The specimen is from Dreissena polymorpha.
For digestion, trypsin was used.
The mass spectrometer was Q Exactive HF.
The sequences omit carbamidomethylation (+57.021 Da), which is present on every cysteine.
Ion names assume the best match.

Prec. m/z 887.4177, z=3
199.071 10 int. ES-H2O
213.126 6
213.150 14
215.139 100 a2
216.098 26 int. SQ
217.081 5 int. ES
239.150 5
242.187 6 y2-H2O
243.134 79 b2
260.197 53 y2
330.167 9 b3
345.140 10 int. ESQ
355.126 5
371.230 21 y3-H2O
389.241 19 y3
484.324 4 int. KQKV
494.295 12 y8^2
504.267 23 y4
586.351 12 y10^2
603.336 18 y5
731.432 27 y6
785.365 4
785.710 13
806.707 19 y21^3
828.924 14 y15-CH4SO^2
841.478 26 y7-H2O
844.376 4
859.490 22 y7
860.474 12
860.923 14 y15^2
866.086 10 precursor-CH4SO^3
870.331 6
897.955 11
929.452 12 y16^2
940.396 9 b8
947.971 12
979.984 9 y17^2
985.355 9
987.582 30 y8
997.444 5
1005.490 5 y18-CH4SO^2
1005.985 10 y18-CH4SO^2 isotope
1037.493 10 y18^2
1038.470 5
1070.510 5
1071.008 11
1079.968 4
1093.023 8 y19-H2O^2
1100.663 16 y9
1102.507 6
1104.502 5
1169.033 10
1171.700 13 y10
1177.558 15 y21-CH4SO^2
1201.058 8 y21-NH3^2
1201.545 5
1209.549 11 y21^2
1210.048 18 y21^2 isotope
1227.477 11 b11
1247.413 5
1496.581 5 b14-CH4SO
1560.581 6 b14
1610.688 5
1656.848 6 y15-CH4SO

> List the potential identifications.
{"LESQEDTHGDDM(+15.99)DALKQKVDELK": "99%"}